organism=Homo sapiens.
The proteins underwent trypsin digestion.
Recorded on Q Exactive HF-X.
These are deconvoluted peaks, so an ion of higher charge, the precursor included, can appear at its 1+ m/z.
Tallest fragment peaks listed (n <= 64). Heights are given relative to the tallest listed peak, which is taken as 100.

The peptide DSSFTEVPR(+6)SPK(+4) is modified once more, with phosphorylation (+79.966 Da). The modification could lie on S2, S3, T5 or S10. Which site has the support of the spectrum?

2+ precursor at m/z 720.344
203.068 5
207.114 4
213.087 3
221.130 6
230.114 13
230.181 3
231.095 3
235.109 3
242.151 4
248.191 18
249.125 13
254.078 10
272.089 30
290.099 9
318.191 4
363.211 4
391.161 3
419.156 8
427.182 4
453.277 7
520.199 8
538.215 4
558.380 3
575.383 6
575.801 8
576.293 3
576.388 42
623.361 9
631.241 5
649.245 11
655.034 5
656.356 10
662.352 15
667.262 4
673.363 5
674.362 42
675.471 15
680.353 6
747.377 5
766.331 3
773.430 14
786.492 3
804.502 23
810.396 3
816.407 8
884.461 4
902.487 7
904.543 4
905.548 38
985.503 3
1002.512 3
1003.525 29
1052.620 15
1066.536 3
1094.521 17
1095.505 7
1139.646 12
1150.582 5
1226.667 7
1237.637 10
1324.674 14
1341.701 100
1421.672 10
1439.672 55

The site is S10, and the peptide is written DSSFTEVPR(+6)S(ph)PK(+4). On the basis of y5 at 674.362, y6 at 773.430 and y7 at 902.487, the site that fits is S10, not T5. With the modification on S10 there is a fit to y5 at 674.362, y6 at 773.430 and y8 at 1003.525; with it on S3 there is not. There is a fit between y5 at 674.362, y6 at 773.430 and y8 at 1003.525 and S10, and none between y5 at 674.362, y6 at 773.430 and y8 at 1003.525 and S2.

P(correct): 99%
Annotated peaks:
203.068 → b2
207.114 → internal SF-CO
221.130 → internal FT-CO
230.181 → y2-H2O
235.109 → internal SF
248.191 → y2
249.125 → internal FT
272.089 → b3-H2O
290.099 → b3
419.156 → b4-H2O
427.182 → internal PR(+6)S(ph)
453.277 → y8-H3PO4 2+
520.199 → b5-H2O
538.215 → b5
575.801 → y9 2+
576.388 → y5-H3PO4
649.245 → b6-H2O
656.356 → y5-H2O
667.262 → b6
674.362 → y5
766.331 → b7
773.430 → y6
804.502 → y7-H3PO4
884.461 → y7-H2O
902.487 → y7
905.548 → y8-H3PO4
985.503 → y8-H2O
1003.525 → y8
1052.620 → y9-H3PO4
1094.521 → b10-H3PO4
1139.646 → y10-H3PO4
1150.582 → y9
1226.667 → y11-H3PO4
1237.637 → y10
1324.674 → y11